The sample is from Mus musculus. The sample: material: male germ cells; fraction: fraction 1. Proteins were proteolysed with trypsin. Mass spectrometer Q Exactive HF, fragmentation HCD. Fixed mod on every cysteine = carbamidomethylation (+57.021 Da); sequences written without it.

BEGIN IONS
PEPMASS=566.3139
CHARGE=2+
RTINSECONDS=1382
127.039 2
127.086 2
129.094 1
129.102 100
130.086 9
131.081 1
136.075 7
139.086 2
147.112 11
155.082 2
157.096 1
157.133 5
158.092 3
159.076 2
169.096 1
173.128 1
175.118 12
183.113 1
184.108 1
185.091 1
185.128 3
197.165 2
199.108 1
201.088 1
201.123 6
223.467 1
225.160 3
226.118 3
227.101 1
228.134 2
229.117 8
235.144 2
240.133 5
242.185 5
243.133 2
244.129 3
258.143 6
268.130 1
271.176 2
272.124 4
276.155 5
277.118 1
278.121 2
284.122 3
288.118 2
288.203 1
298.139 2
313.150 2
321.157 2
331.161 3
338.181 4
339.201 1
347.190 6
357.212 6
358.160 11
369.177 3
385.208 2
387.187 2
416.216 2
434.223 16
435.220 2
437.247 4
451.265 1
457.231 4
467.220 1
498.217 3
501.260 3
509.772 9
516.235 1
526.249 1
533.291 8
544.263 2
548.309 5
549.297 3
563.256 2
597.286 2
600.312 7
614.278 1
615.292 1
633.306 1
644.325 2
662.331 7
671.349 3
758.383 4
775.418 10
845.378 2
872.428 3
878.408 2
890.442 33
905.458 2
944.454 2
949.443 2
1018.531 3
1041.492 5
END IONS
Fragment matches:
147.112  y1
276.155  y2
347.190  y3
434.223  y4
533.291  y5
662.331  y6
775.418  y7
890.442  y8
1018.531  y9
509.772  y9 2+
242.185  b2
357.212  b3
129.102  y1-H2O
130.086  y1-NH3
258.143  y2-H2O
416.216  y4-H2O
644.325  y6-H2O
758.383  y7-NH3
872.428  y8-H2O
501.260  y9-NH3 2+
225.160  b2-NH3
339.201  b3-H2O
288.118  int SAE
358.160  int DLE
387.187  int EVSA
457.231  int DLEV
Peptide matches:
  LKDLEVSAEK (prob. 0.99)
Modifications: none | Formula: C49H86N12O18 | Monoisotopic mass: 1130.6183 Da | Share of listed intensity explained: 61% | Bonds covered: 9 of 9 | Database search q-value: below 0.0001 | Species: Mus musculus | Neutral mass: 1130.613 Da